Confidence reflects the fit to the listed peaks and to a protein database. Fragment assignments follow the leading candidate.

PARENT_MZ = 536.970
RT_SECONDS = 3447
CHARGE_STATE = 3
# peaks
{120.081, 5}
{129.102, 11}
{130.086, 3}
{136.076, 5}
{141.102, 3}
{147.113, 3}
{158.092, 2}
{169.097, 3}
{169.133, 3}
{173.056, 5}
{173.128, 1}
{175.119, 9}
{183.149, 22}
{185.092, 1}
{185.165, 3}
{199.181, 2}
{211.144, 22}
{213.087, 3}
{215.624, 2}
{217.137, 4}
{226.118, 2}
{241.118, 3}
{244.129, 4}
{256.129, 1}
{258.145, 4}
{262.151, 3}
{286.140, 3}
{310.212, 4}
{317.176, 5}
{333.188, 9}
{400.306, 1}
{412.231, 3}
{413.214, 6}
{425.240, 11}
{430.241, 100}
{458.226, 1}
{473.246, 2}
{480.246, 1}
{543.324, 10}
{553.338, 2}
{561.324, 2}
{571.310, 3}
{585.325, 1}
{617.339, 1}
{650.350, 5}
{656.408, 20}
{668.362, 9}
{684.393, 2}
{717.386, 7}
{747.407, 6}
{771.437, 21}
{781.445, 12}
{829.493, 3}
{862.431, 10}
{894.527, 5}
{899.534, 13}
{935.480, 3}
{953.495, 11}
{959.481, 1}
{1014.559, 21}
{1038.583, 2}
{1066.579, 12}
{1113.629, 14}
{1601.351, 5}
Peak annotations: int(PA-28) = 141.10 | y1-17 = 158.09 | int(PA) = 169.10 | b2 = 173.06 | y1 = 175.12 | int(LP-28) = 183.15 | int(LP) = 211.14 | y4^2+ = 215.62 | int(DK) = 244.13 | int(PAS) = 256.13 | a3 = 258.15 | y2 = 262.15 | b3 = 286.14 | int(PLV) = 310.21 | y3 = 333.19 | y4-18 = 412.23 | y4-17 = 413.21 | int(PLVD) = 425.24 | y4 = 430.24 | int(VDKD) = 458.23 | y5 = 543.32 | int(PLVDK) = 553.34 | y6 = 656.41 | int(PLVDKD) = 668.36 | y7 = 771.44 | y8 = 899.53 | b9-18 = 935.48 | b9 = 953.50 | y9 = 1014.56 | a10 = 1038.58 | b10 = 1066.58 | y10 = 1113.63
Plausible peptides: {"DGLPLVDKDLIPASR": "99%"}
PTMs: none | Molecular formula: C71H121N19O23 | Share of listed intensity explained: 75% | Bond coverage: 12 of 14 | Observed mass: 1607.888 Da

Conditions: The sample material stems from Schistosoma mansoni. The proteins had been digested by trypsin.